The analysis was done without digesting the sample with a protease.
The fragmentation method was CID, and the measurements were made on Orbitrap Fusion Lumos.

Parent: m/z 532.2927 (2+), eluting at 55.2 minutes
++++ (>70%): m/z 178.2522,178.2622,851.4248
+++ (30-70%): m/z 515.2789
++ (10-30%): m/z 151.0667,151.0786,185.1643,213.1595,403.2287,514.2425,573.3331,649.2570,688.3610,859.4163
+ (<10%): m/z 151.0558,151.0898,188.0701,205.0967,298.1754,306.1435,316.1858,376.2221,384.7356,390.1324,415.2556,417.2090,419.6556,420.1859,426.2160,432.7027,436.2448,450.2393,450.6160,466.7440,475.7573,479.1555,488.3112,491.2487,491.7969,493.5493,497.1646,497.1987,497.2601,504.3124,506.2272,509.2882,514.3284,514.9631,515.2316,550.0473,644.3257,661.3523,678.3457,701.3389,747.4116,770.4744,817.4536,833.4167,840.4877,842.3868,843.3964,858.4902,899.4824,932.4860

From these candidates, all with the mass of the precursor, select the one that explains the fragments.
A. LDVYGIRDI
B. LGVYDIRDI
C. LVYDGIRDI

LVYDGIRDI, choice C. b and y ions that find a matching peak: 8 for A, 6 for B and 12 for C.

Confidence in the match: firm
Ion assignments: a2 = 185.1643, b2 = 213.1595, b3 = 376.2221, y3 = 403.2287, y7-H2O(2+) = 417.2090, y7(2+) = 426.2160, b8(2+) = 466.7440, b4 = 491.2487, y5 = 573.3331, b6 = 661.3523, y6 = 688.3610, b7 = 817.4536, y7-H2O = 833.4167, y7 = 851.4248, b8 = 932.4860
Looks chimeric with: TTLVDNNTW [z=2] - y1 = 205.0967, y2 = 306.1435, b3 = 316.1858, b4 = 415.2556, y3 = 420.1859, b6 = 644.3257, y5 = 649.2570, b8 = 859.4163